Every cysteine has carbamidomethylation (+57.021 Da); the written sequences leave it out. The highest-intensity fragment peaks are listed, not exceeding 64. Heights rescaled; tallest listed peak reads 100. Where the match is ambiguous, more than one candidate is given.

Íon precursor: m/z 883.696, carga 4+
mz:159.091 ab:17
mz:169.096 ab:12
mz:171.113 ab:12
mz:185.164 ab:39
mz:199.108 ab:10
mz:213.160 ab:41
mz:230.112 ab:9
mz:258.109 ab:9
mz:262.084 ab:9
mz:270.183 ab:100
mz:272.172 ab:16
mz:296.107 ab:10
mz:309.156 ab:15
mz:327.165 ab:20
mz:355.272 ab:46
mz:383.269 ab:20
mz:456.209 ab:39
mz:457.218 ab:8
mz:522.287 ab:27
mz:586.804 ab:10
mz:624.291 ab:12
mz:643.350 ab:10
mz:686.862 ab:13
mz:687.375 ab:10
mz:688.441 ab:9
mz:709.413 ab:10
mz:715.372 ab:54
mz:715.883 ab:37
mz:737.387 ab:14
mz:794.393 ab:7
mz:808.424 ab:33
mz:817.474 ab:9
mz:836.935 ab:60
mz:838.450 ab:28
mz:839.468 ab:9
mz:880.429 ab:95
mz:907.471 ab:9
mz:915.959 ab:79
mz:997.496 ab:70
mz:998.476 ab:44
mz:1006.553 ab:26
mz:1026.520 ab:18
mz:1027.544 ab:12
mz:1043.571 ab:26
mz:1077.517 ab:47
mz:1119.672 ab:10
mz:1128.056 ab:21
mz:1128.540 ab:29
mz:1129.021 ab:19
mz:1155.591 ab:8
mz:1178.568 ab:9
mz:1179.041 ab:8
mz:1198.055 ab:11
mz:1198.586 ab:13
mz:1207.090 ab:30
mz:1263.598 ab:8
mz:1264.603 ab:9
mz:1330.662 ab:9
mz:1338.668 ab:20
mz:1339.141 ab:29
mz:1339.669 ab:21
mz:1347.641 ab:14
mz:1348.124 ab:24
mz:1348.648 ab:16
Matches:
  VLGLPTQEPALGTTCYASGWGSIEPEEFLRPR, probability 99%
Modifications: only the fixed ones
Backbone bonds with an ion: 20 of 31
Organism: Homo sapiens
Stretches of unproven order: V1-L2, P5-Q7, P9-A10, L11-G12, P25-E26, E27-R30, P31-R32
Peak assignments:
mz:159.091 ab:17 "Imm-W"
mz:169.096 ab:12 "internal PA"
mz:171.113 ab:12 "internal LG"
mz:185.164 ab:39 "a2"
mz:199.108 ab:10 "internal PT"
mz:213.160 ab:41 "b2"
mz:230.112 ab:9 "internal TQ"
mz:258.109 ab:9 "internal QE"
mz:262.084 ab:9 "internal TC"
mz:270.183 ab:100 "b3"
mz:272.172 ab:16 "y2"
mz:296.107 ab:10 "n/a"
mz:309.156 ab:15 "internal PTQ-18"
mz:327.165 ab:20 "internal PTQ"
mz:355.272 ab:46 "a4"
mz:383.269 ab:20 "b4"
mz:456.209 ab:39 "internal PTQE"
mz:457.218 ab:8 "n/a"
mz:522.287 ab:27 "y8^2"
mz:586.804 ab:10 "y9^2"
mz:624.291 ab:12 "n/a"
mz:643.350 ab:10 "y10^2"
mz:686.862 ab:13 "y11^2"
mz:687.375 ab:10 "n/a"
mz:688.441 ab:9 "n/a"
mz:709.413 ab:10 "b7"
mz:715.372 ab:54 "y12^2"
mz:715.883 ab:37 "n/a"
mz:737.387 ab:14 "n/a"
mz:794.393 ab:7 "n/a"
mz:808.424 ab:33 "y13^2"
mz:817.474 ab:9 "y6"
mz:836.935 ab:60 "y14^2"
mz:838.450 ab:28 "b8"
mz:839.468 ab:9 "n/a"
mz:880.429 ab:95 "y15^2"
mz:907.471 ab:9 "n/a"
mz:915.959 ab:79 "y16^2"
mz:997.496 ab:70 "y17^2"
mz:998.476 ab:44 "n/a"
mz:1006.553 ab:26 "b10"
mz:1026.520 ab:18 "y8-17"
mz:1027.544 ab:12 "n/a"
mz:1043.571 ab:26 "y8"
mz:1077.517 ab:47 "y18^2"
mz:1119.672 ab:10 "n/a"
mz:1128.056 ab:21 "n/a"
mz:1128.540 ab:29 "n/a"
mz:1129.021 ab:19 "n/a"
mz:1155.591 ab:8 "y9-17"
mz:1178.568 ab:9 "y20^2"
mz:1179.041 ab:8 "n/a"
mz:1198.055 ab:11 "y21-18^2"
mz:1198.586 ab:13 "n/a"
mz:1207.090 ab:30 "n/a"
mz:1263.598 ab:8 "y22^2"
mz:1264.603 ab:9 "n/a"
mz:1330.662 ab:9 "n/a"
mz:1338.668 ab:20 "y24-18^2"
mz:1339.141 ab:29 "y24-17^2"
mz:1339.669 ab:21 "n/a"
mz:1347.641 ab:14 "y24^2"
mz:1348.124 ab:24 "n/a"
mz:1348.648 ab:16 "n/a"

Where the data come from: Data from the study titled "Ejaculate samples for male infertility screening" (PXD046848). Organism: Homo sapiens. The study compares the proteome of whole ejaculate with the proteomes of seminal plasma and spermatozoa separated from the same ejaculate. The aim is to judge whether ejaculate can serve as a simple specimen for protein markers of male fertility. Semen came from three healthy normozoospermic fertile donors; each fraction was measured by label-free shotgun proteomics with technical replicate injections. Recorded for this sample: material: seminal plasma; clinical group: healthy normozoospermic fertile. Enzyme used for proteolysis: trypsin. The instrument used was Q Exactive HF.